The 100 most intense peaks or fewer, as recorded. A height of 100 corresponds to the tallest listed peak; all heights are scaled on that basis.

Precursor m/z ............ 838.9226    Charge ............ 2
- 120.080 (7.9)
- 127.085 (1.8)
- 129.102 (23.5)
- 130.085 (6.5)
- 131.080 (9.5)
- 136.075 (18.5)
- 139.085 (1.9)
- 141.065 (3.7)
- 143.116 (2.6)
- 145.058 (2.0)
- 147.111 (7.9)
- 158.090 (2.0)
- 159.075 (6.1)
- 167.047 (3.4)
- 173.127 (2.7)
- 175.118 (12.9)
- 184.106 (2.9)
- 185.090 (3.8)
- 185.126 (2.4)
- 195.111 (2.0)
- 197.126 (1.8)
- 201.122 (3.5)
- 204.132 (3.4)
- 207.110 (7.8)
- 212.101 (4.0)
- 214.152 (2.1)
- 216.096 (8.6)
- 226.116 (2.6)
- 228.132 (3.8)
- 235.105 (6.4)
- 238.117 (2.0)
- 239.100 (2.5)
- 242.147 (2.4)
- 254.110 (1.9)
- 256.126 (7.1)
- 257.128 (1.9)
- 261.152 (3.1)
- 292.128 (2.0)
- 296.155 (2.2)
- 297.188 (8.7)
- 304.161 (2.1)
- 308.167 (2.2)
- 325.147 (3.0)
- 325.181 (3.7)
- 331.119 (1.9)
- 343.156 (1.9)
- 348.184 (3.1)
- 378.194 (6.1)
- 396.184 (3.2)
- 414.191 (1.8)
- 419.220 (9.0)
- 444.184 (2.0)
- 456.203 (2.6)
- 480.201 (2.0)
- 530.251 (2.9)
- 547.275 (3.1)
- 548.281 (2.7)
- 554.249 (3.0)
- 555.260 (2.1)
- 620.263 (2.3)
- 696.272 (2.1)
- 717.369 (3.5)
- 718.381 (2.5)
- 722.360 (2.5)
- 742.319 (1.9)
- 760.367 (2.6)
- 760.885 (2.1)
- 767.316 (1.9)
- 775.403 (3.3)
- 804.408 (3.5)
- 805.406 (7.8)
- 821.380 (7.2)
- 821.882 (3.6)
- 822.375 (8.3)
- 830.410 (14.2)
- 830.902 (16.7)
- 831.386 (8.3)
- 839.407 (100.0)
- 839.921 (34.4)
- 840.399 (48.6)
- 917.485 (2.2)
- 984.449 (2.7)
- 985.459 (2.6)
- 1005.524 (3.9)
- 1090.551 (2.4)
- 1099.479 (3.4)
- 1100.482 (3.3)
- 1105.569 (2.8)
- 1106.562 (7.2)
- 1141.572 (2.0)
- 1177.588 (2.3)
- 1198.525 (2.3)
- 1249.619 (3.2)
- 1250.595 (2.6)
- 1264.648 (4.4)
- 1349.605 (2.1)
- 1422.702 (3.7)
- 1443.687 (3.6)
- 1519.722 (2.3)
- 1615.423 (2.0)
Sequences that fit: {"(cam)-TPSASATSLSGIQASNK": "90%"}
Elemental formula: C68H117N21O28
Intensity explained: 22%
Precursor neutral mass: 1675.831 Da
Order taken from the database: S5-A6, T7-S8, G11-I12
Annotated peaks: 129.102 [y1-H2O], 130.085 [y1-NH3], 131.080 [a1], 147.111 [y1], 159.075 [b1], 228.132 [a2], 238.117 [b2-H2O], 256.126 [b2], 257.128 [b2+i], 261.152 [y2], 325.147 [b3-H2O], 343.156 [b3], 348.184 [y3], 396.184 [b4-H2O], 414.191 [b4], 419.220 [y4], 530.251 [y5-NH3], 547.275 [y5], 554.249 [b6-H2O], 717.369 [y7], 742.319 [b8-H2O], 804.408 [y8], 830.410 [prec-NH3^2], 917.485 [y9], 1105.569 [y11]

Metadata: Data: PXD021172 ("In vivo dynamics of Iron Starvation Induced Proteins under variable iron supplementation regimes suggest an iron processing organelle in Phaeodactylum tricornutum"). Taxonomy: Phaeodactylum tricornutum. Experimental condition: material: cells. Digestion of the proteins employed trypsin. What were the spectra measured on? Q Exactive Plus.